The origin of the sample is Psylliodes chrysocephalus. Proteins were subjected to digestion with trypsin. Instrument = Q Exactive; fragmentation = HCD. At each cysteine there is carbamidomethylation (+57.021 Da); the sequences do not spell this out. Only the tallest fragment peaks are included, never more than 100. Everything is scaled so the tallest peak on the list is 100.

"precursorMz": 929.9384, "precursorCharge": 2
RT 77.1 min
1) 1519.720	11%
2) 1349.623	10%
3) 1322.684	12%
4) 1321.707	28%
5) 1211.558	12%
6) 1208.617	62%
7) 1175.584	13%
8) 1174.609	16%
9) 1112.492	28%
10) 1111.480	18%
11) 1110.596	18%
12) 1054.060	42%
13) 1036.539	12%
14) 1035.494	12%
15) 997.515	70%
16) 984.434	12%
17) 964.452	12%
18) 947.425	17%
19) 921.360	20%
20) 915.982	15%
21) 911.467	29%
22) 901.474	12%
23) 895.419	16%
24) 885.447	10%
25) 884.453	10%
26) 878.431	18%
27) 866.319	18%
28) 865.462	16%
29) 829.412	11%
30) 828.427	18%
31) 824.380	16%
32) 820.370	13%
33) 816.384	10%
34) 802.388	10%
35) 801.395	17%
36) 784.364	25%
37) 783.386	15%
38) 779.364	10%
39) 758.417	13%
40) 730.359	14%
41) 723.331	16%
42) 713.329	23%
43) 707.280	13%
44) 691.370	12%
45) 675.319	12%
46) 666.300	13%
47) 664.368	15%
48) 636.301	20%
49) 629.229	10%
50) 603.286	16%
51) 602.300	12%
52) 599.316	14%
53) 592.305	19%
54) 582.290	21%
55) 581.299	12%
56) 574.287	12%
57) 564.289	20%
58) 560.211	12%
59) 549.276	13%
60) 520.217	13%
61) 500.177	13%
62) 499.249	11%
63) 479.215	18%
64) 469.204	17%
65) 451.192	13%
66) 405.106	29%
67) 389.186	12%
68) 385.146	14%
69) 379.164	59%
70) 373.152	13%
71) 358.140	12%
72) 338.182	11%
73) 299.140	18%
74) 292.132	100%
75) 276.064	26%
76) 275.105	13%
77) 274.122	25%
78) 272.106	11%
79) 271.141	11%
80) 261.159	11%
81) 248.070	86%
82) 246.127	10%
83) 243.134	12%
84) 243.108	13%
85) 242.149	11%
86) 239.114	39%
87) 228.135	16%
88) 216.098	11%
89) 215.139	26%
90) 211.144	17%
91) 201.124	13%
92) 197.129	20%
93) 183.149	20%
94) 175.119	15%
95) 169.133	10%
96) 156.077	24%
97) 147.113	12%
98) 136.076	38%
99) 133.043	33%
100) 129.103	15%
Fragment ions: 292.13 y2; 379.16 y3; 136.08 imm Y; 133.04 imm C(cam); 784.36 b8-NH3; 274.12 y2-H2O; 713.33 b7-NH3; 582.29 b6-NH3; 636.30 y6; 801.40 b8; 469.20 b5-NH3; 947.43 b9-NH3; 824.38 y8; 895.42 y9; 723.33 y7; 783.39 b8-H2O; 730.36 b7; 599.32 b6; 549.28 y5; 581.30 b6-H2O; 964.45 b9; 1035.49 b10; 271.14 b3; 1349.62 b14-H2O
Candidate sequences:
- QAANTLMAYATSSGLSCL	confident
Calculated monoisotopic mass: 1857.8601 Da | Error: +1.2 ppm | Cleavages seen: 11 of 17 | Protein: MICOS complex subunit MIC60 (PSYICH_LOCUS14393, A0A9P0D8Y2) | Residues: 706-723 | Species: Psylliodes chrysocephalus | Measured neutral mass: 1857.862 Da | Residues the ladder does not order: Q1-A3, N4-L6, G14-L15, C17-L18